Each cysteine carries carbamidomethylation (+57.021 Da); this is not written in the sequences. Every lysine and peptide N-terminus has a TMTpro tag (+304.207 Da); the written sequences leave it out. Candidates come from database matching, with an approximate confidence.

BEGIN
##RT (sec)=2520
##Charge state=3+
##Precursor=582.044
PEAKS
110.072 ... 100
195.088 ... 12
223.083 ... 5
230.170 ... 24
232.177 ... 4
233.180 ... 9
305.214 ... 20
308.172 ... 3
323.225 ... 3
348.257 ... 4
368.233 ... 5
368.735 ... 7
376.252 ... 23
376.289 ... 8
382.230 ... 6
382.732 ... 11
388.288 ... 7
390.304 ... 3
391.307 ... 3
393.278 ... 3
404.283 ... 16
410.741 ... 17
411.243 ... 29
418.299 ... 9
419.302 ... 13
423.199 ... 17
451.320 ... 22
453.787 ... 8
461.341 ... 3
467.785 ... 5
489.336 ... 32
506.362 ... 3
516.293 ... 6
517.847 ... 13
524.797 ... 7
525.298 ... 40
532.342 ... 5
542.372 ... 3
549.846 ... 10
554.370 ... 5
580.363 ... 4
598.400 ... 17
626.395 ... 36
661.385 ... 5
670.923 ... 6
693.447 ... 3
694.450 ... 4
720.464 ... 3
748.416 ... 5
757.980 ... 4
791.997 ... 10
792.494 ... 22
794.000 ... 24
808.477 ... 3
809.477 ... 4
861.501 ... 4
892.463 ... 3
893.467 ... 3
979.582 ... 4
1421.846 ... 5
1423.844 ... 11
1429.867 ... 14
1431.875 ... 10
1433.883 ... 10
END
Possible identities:
* VQESLKK [90%]
Elemental formula: C60[13C]21H141N13[15N]6O21; Monoisotopic mass: 1743.1076 Da; Backbone bonds with an ion: 6 of 6; Measured neutral mass: 1743.110 Da
Peak annotations:
| m/z | ion |
|---|---|
| 305.214 | whole tag |
| 376.289 | a1 |
| 404.283 | b1 |
| 451.320 | y1 |
| 532.342 | b2 |
| 542.372 | y4++ |
| 661.385 | b3 |
| 670.923 | y6++ |
| 748.416 | b4 |
| 861.501 | b5 |

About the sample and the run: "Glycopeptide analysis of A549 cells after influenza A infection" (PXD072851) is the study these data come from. The sample: organism: Homo sapiens; influenza A virus; strain: A549; material: cells; fraction: F14. The protein sample was treated with trypsin for digestion. Peptide fragmentation: HCD.